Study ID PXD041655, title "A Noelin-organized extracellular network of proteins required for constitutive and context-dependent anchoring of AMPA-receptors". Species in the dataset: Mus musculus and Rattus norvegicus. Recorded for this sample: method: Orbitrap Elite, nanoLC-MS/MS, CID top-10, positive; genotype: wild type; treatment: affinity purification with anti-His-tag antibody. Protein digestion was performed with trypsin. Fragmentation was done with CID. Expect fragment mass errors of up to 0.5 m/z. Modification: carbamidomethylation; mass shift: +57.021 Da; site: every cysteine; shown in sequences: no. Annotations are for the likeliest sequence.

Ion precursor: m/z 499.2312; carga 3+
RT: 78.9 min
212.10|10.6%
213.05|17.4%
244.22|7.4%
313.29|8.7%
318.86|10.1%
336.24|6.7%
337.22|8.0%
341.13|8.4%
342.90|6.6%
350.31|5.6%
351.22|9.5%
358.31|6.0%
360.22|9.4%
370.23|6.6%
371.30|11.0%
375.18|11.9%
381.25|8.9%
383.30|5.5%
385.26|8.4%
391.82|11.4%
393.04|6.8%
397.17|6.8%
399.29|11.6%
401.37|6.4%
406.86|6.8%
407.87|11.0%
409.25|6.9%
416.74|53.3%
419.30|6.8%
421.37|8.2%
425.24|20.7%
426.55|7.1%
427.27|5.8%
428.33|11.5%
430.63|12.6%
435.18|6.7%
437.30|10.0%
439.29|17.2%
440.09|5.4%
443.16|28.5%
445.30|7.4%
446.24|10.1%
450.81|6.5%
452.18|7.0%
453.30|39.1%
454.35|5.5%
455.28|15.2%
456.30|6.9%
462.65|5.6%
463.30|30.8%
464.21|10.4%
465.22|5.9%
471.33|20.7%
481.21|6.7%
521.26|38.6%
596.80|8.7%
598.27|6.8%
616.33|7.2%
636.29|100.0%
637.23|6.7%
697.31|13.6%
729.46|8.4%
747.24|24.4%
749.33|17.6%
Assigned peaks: y2 = 244.22, y3 = 358.31, y4 = 521.26, y5 = 636.29, y5++ = 318.86, y6 = 749.33, y6++ = 375.18, b5 = 616.33, b6 = 747.24, b7++ = 430.63, y3-NH3 = 341.13, b5-H2O = 598.27, a3 = 360.22, y5 isotope = 637.23
Peptide: YSHIS(+27.99)MLDYNPK, low, 60%; YS(+27.99)HISMLDYNPK, very low, 20%; (+27.99)-YSHISMLDYNPK, very low, 10%
Observed mass: 1494.672 Da